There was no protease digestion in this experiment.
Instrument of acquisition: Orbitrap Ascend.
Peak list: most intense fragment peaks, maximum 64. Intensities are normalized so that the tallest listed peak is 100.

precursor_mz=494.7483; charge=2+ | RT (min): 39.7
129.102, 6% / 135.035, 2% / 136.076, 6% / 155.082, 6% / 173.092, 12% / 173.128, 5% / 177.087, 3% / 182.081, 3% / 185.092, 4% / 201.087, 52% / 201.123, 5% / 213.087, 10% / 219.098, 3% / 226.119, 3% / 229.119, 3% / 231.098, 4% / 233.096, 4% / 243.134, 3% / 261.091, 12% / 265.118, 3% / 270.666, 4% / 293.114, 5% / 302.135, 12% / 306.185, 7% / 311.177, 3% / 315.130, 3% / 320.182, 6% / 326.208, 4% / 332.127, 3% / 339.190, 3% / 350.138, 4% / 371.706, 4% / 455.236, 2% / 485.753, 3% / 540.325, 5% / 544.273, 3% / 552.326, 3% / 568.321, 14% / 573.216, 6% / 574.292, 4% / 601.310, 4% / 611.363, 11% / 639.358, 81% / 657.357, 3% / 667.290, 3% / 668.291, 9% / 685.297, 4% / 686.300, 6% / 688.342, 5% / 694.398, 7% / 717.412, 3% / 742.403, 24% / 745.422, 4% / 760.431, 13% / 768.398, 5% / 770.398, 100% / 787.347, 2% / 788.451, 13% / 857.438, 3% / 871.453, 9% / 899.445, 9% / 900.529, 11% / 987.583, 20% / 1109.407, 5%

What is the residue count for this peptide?
It has 9 residues.

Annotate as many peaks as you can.
b2 (185.092); y2-18 (201.087); y2 (219.098); internal ME-28 (233.096); internal ME (261.091); b6-18^2+ (311.177); b6^2+ (320.182); y3-18 (332.127); y3 (350.138); b4 (455.236); a5 (540.325); internal PRNLA (552.326); b5 (568.321); a6 (611.363); b6 (639.358); a7 (742.403); b7 (770.398); b8 (899.445)

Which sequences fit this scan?
SPRNLAMEA
Confidence: 0.99
Runners-up: none

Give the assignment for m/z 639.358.
Assignment for m/z 639.358: b6, i.e. the first 6 residues (SPRNLA), charge 1+.